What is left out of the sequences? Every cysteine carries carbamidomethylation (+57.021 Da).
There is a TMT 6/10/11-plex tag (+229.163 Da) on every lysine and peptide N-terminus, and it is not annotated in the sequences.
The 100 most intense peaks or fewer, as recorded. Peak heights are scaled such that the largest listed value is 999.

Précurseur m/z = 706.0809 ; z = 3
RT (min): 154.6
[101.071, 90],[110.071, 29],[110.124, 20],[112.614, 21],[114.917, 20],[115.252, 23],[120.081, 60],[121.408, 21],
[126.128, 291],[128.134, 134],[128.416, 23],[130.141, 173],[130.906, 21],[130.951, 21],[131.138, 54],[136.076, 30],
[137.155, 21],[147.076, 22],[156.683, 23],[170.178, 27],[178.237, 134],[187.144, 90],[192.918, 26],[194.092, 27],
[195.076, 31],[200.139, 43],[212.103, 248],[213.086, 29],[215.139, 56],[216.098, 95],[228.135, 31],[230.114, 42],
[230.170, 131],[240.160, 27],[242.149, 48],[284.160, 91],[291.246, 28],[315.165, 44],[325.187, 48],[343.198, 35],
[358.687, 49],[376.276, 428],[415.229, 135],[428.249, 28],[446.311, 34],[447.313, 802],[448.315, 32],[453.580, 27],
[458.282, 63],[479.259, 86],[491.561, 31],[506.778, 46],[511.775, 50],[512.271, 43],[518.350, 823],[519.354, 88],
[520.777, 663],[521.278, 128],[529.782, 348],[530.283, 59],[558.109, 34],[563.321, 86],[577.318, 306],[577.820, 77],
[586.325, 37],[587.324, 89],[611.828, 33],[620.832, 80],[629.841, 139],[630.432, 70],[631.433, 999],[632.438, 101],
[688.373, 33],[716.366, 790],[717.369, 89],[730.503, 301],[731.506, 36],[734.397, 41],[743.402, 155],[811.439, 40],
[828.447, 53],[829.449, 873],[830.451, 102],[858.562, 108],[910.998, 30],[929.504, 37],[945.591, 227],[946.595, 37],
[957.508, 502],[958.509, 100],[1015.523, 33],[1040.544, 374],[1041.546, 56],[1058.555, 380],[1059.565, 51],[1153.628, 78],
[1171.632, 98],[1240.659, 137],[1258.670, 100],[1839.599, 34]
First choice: VEEEIQTLSQVLAAK
Estimated probability: 0.99
Formula: C88[13C]8H164N20[15N]2O30; Precursor mass error: +0.8 ppm; Cleavages seen: 13 of 14; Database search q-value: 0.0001; Source protein: Tumor protein D52 (TPD52, A0ABI7W8N9); Protein positions: 178-192; Taxon: Felis catus; Residues whose order the peaks leave open: V1-E2
Peak labels: 101.07 -> immonium Q; 126.13 -> reporter; 128.13 -> reporter; 130.14 -> reporter; 131.14 -> reporter; 187.14 -> internal-TL-CO; 200.14 -> internal-QV-CO; 212.10 -> internal-QT-H2O; 215.14 -> internal-TL; 216.10 -> internal-SQ; 228.14 -> internal-QV; 230.11 -> internal-QT; 230.17 -> cleaved tag; 242.15 -> internal-IQ; 315.17 -> internal-SQV; 325.19 -> internal-IQT-H2O; 343.20 -> internal-IQT; 376.28 -> y1; 428.25 -> internal-LSQV; 447.31 -> y2; 448.32 -> y2 M+1; 458.28 -> b2; 518.35 -> y3; 519.35 -> y3 M+1; 587.32 -> b3; 631.43 -> y4; 632.44 -> y4 M+1; 688.37 -> a4; 716.37 -> b4; 717.37 -> b4 M+1; 730.50 -> y5; 731.51 -> y5 M+1; 811.44 -> b5-H2O; 829.45 -> b5; 830.45 -> b5 M+1; 858.56 -> y6; 945.59 -> y7; 946.60 -> y7 M+1; 957.51 -> b6; 958.51 -> b6 M+1; 1040.54 -> b7-H2O; 1041.55 -> b7-H2O M+1; 1058.56 -> b7; 1059.57 -> b7 M+1; 1153.63 -> b8-H2O; 1171.63 -> b8; 1240.66 -> b9-H2O; 1258.67 -> b9

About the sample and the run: The biological source of the sample is Felis catus. Sample conditions: material: kidney medulla. The digest was prepared with trypsin. Run on Orbitrap Fusion Lumos.